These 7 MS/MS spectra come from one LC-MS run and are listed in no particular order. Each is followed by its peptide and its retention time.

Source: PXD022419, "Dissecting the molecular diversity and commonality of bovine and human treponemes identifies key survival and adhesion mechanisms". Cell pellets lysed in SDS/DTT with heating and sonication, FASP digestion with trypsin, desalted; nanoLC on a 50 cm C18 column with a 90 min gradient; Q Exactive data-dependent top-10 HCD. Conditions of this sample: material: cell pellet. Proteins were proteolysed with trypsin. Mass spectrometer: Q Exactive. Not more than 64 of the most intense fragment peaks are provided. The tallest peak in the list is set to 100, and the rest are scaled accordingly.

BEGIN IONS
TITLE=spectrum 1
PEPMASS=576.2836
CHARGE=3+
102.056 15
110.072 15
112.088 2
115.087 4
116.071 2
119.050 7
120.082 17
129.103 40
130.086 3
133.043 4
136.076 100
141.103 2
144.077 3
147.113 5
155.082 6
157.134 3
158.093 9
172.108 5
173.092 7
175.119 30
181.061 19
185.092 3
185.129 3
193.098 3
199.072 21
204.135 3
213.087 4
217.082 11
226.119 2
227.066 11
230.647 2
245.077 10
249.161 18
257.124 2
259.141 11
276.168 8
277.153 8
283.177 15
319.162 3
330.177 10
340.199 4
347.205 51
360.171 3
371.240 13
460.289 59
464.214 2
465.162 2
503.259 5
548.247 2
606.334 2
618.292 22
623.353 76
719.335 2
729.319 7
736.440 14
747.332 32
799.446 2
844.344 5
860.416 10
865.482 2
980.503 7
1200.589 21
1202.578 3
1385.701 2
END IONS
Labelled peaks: 175.12 [y1 +R], 276.17 [y2 +T], 347.21 [y3 +A], 460.29 [y4 +I], 230.65 [y4^2], 623.35 [y5 +Y], 736.44 [y6 +L], 865.48 [y7 +E], 980.50 [y8 +D], 1200.59 [y10 +GY], 1385.70 [y12 +GK], 245.08 [b2 +ED], 747.33 [b7], 158.09 [y1-NH3], 259.14 [y2-NH3], 330.18 [y3-NH3], 227.07 [b2-H2O], 729.32 [b7-H2O], 844.34 [b8-H2O], 102.06 [a1], 217.08 [a2], 719.34 [a7], 155.08 [int PG], 157.13 [int IA-CO], 173.09 [int AT], 185.09 [int DP-CO], 185.13 [int IA], 213.09 [int DP], 249.16 [int LY-CO], 277.15 [int LY], 283.18 [int PGK], 340.20 [int PGKG], 464.21 [int KGYD], 465.16 [int GYDE], 503.26 [int PGKGY], 618.29 [int PGKGYD], 112.09 [immonium R-NH3], 136.08 [immonium Y]
Likeliest peptide: EDPGKGYDELYIATR
Conf.: very high, 99%
tR = 45.9 min

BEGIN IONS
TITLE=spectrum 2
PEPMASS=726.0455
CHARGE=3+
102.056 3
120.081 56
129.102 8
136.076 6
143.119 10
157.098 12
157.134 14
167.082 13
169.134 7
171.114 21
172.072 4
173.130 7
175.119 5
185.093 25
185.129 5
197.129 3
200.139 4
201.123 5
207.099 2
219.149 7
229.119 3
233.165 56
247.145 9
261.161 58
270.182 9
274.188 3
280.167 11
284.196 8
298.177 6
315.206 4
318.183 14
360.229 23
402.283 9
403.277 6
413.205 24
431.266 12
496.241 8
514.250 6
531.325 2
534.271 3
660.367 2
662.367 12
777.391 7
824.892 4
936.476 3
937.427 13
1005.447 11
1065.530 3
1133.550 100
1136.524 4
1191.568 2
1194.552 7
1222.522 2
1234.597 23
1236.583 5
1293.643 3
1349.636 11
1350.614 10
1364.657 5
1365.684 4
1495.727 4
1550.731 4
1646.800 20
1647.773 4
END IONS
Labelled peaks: 402.28 [y3 +VRK], 531.33 [y4 +E], 662.37 [y5 +M], 777.39 [y6 +D], 937.43 [y7 +C(cam)], 1133.55 [y9 +PV], 1234.60 [y10 +T], 1349.64 [y11 +D], 1646.80 [y14 +PSL], 261.16 [b2 +LF], 360.23 [b3 +V], 431.27 [b4 +A], 129.10 [y1-H2O], 233.17 [a2], 143.12 [int VA-CO], 157.10 [int PS-CO], 167.08 [int PS-H2O], 169.13 [int VP-CO], 171.11 [int VA], 173.13 [int SL-CO], 185.09 [int PS], 197.13 [int VP], 201.12 [int SL], 219.15 [int FV-CO], 229.12 [int LD], 247.15 [int FV], 270.18 [int VAV], 280.17 [int PSL-H2O], 298.18 [int PSL], 318.18 [int FVA], 413.21 [int PSLD], 514.25 [int PSLDT], 102.06 [immonium E], 120.08 [immonium F]
Likeliest peptide: LFVAVPSLDTPVC(cam)DMEVRK
Conf.: very high, 99%
tR = 61.8 min

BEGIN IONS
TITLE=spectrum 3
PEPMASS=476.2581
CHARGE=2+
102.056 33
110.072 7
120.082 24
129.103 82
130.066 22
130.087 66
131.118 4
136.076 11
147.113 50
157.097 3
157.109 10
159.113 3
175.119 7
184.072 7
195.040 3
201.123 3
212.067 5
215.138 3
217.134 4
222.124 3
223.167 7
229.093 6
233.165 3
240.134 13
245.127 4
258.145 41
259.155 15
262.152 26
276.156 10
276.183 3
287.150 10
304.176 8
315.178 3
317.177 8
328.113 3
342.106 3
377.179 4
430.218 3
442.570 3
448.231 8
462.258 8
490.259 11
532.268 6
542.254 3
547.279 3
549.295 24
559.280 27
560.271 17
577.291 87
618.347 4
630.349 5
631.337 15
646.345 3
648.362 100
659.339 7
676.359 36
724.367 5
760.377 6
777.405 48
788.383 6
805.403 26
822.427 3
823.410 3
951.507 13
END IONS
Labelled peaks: 147.11 [y1 +K], 276.16 [y2 +E], 462.26 [y4 +SV], 304.18 [b2 +RF], 490.26 [b3 +W], 577.29 [b4 +S], 676.36 [b5 +V], 805.40 [b6 +E], 129.10 [y1-H2O], 130.09 [y1-NH3], 258.15 [y2-H2O], 287.15 [b2-NH3], 559.28 [b4-H2O], 659.34 [b5-NH3], 788.38 [b6-NH3], 276.18 [a2], 549.30 [a4], 648.36 [a5], 777.41 [a6], 951.51 [precursor], 102.06 [immonium E], 120.08 [immonium F]
Likeliest peptide: RFWSVEK
Conf.: very high, 99%
tR = 32.5 min

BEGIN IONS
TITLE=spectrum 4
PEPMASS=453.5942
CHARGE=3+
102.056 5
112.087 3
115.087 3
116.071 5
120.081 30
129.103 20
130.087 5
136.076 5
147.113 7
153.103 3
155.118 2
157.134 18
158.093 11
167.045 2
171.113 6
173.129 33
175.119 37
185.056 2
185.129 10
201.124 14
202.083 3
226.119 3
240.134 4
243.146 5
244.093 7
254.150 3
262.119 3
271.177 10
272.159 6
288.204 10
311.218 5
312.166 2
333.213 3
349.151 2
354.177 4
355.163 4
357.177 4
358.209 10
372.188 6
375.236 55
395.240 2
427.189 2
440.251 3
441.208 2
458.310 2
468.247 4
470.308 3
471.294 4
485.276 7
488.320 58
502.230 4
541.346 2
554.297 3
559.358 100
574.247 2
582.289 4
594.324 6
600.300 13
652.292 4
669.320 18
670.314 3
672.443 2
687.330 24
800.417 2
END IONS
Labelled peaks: 175.12 [y1 +R], 288.20 [y2 +I], 375.24 [y3 +S], 488.32 [y4 +L], 559.36 [y5 +A], 672.44 [y6 +I], 243.15 [b2 +KN], 372.19 [b3 +E], 485.28 [b4 +L], 600.30 [b5 +D], 687.33 [b6 +S], 800.42 [b7 +I], 158.09 [y1-NH3], 271.18 [y2-NH3], 358.21 [y3-NH3], 470.31 [y4-H2O], 471.29 [y4-NH3], 541.35 [y5-H2O], 226.12 [b2-NH3], 354.18 [b3-H2O], 355.16 [b3-NH3], 468.25 [b4-NH3], 582.29 [b5-H2O], 669.32 [b6-H2O], 157.13 [int IA-CO], 173.13 [int SI-CO], 185.13 [int IA], 201.12 [int SI], 244.09 [int NE], 254.15 [int SIA-H2O], 272.16 [int SIA], 357.18 [int NEL], 102.06 [immonium E], 112.09 [immonium R-NH3]
Likeliest peptide: KNELDSIALSIR
Conf.: very high, 99%
tR = 49.6 min

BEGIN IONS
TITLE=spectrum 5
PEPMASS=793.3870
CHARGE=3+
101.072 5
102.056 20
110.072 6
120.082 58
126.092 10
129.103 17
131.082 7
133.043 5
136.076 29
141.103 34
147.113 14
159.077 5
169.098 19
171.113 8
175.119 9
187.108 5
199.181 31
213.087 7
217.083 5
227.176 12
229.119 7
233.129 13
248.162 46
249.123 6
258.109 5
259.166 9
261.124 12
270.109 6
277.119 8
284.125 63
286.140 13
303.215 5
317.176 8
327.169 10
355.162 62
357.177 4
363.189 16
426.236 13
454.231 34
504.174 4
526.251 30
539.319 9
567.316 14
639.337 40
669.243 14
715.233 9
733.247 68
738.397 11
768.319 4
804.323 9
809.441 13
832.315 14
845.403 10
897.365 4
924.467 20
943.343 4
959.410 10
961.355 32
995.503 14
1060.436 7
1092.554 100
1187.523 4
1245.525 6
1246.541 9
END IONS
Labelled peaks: 147.11 [y1 +K], 248.16 [y2 +T], 363.19 [y3 +D], 526.25 [y4 +Y], 639.34 [y5 +L], 738.40 [y6 +V], 809.44 [y7 +A], 924.47 [y8 +D], 995.50 [y9 +A], 1092.55 [y10 +P], 227.18 [b2 +LL], 959.41 [b10], 1187.52 [b12 +VE], 129.10 [y1-H2O], 454.23 [y8-NH3^2], 199.18 [a2], 258.11 [int ADA], 270.11 [int PDG], 284.13 [int PAD], 286.14 [int DAV], 355.16 [int PADA], 357.18 [int ADAV], 504.17 [int PDGSM(ox)], 567.32 [int PADAVL], 102.06 [immonium E], 136.08 [immonium Y]
Likeliest peptide: LLPDGSM(ox)GGDVEVPADAVLYDTK
Conf.: very high, 99%
tR = 61.1 min

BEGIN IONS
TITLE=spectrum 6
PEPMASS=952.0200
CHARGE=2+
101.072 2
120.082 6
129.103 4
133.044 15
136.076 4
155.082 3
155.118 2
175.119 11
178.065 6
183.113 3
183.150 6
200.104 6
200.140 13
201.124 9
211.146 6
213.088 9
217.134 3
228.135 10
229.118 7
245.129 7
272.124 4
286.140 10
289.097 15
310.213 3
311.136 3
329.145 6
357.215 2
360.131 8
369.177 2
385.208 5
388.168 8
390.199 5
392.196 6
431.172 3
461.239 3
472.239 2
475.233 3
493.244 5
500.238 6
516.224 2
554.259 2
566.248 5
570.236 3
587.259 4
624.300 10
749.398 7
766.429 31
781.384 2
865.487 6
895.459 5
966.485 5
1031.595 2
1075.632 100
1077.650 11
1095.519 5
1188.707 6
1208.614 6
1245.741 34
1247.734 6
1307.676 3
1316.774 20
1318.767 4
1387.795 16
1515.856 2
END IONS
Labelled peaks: 175.12 [y1 +R], 766.43 [y6], 865.49 [y7 +V], 1075.63 [y9 +PI], 1188.71 [y10 +L], 1245.74 [y11 +G], 1316.77 [y12 +A], 1387.80 [y13 +A], 1515.86 [y14 +Q], 228.14 [b2 +NL], 388.17 [b3 +C(cam)], 516.22 [b4 +Q], 587.26 [b5 +A], 749.40 [y6-NH3], 570.24 [b5-NH3], 200.14 [a2], 183.11 [int TV-H2O], 183.15 [int LP-CO], 200.10 [int QA], 201.12 [int TV], 211.15 [int LP], 217.13 [int PF-CO], 245.13 [int PF], 289.10 [int C(cam)Q], 310.21 [int PIV], 360.13 [int C(cam)QA], 392.20 [int PFF], 431.17 [int C(cam)QAA], 493.24 [int PFFT], 101.07 [immonium Q], 120.08 [immonium F], 133.04 [immonium C(cam)]
Likeliest peptide: NLC(cam)QAAGLPIVPFFTVR
Conf.: very high, 99%
tR = 77.8 min

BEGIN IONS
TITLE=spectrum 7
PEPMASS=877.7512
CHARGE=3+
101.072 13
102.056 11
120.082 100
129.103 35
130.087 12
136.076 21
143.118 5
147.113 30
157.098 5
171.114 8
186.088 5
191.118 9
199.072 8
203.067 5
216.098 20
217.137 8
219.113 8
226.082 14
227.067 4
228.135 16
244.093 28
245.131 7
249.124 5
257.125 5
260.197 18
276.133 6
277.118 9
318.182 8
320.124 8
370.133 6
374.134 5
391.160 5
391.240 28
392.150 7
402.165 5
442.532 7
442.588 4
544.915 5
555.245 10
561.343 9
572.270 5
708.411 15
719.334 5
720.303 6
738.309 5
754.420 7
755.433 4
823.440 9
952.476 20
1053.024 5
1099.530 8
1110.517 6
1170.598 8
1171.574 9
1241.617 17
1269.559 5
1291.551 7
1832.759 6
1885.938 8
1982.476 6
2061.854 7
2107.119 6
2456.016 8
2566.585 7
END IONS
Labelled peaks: 147.11 [y1 +K], 260.20 [y2 +L], 391.24 [y3 +M], 561.34 [y5 +GI], 708.41 [y6 +F], 823.44 [y7 +D], 952.48 [y8 +E], 1099.53 [y9 +F], 1170.60 [y10 +A], 1241.62 [y11 +A], 244.09 [b2 +NE], 402.17 [b4 +GT], 572.27 [b6 +GL], 719.33 [b7 +F], 1291.55 [b13], 129.10 [y1-H2O], 130.09 [y1-NH3], 226.08 [b2-H2O], 227.07 [b2-NH3], 555.25 [b6-NH3], 216.10 [a2], 143.12 [int GL-CO], 157.10 [int GV], 171.11 [int GL], 186.09 [int GQ], 191.12 [int AF-CO], 203.07 [int DS], 217.14 [int IM-CO], 219.11 [int AF], 228.14 [int GVA], 245.13 [int IM], 249.12 [int FE-CO], 276.13 [int FQ], 277.12 [int FE], 318.18 [int GLF], 320.12 [int DFG], 391.16 [int FQD], 101.07 [immonium Q], 102.06 [immonium E], 120.08 [immonium F]
Likeliest peptide: NEGTGLFQDSGQGVAAFEDFGIMLK
Conf.: very high, 99%
tR = 81.7 min